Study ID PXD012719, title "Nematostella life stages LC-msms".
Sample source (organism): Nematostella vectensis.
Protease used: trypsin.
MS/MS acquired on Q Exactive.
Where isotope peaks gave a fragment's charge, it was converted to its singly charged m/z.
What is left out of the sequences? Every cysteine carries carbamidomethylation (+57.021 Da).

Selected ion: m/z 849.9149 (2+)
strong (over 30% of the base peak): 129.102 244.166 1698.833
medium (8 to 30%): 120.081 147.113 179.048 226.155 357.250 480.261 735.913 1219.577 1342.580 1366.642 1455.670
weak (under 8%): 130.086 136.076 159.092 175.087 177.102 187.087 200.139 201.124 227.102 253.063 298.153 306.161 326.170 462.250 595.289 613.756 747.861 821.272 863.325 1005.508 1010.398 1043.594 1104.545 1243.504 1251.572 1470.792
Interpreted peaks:
  147.11 y1 +K
  244.17 y2 +P
  357.25 y3 +I
  1104.55 y10
  1219.58 y11 +D
  1366.64 y12 +F
  480.26 b4
  595.29 b5 +D
  1243.50 b11
  1342.58 b12 +V
  1455.67 b13 +I
  129.10 y1-H2O
  130.09 y1-NH3
  226.16 y2-H2O
  187.09 b2-H2O
  462.25 b4-H2O
  177.10 a2
  1698.83 parent
  120.08 immonium F
Leading candidate: GFKFDSDTDTEVIPK (0.99)
Mods: none
Formula: C76H115N17O27
Mass error: +0.2 ppm
Intensity explained: 81%
Bonds covered: 7 of 14
From protein: glutamine--fructose-6-phosphate transaminase (isomerizing) (NEMVEDRAFT_v1g175439, A7SXV0)
Position in protein: 132-146
Neutral mass: 1697.815 Da
Order not fixed by the main ion series: G1-K3, S6-E11